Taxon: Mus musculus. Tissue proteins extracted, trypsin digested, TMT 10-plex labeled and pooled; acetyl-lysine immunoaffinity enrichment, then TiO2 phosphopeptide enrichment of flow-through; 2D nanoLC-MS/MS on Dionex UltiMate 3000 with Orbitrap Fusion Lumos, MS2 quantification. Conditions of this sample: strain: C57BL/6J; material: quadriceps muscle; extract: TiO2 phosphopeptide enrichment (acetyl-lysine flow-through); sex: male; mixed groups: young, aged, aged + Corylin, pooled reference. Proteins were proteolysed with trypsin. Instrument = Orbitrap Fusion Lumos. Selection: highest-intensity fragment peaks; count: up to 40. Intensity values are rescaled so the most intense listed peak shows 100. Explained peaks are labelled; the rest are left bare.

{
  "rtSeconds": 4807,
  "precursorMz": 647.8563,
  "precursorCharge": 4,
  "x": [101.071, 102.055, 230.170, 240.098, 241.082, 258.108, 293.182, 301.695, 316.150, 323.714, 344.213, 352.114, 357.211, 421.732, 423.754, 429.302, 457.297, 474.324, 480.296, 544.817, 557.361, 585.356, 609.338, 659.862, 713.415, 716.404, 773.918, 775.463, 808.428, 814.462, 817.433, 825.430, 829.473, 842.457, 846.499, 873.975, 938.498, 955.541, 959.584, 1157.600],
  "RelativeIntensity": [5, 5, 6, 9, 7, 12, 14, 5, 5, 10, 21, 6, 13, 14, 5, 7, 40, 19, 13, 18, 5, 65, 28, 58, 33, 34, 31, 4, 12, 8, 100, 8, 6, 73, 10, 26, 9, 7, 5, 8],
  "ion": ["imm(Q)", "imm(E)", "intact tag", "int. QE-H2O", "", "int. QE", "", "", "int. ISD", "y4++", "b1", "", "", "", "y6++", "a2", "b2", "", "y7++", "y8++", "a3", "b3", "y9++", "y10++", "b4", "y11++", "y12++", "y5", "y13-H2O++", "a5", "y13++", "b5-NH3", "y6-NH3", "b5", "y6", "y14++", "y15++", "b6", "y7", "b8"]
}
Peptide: [+229.1629]-NLQQEISDLTEQ[+0.9840]IAEGGK[+229.1629]R
Estimated confidence: 99%
Modified residues: a TMT 6/10/11-plex tag on the N-terminus, deamidation on Q12 and a TMT 6/10/11-plex tag on K18
Molecular formula: C104[13C]8H188N28[15N]2O39
Calculated monoisotopic mass: 2587.3859 Da
Precursor error: +3.9 ppm
Share of listed intensity explained: 90%
Backbone bonds with an ion: 15 of 18
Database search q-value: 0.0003
Precursor neutral mass: 2587.396 Da
Order not shown by the fragments: G16-R19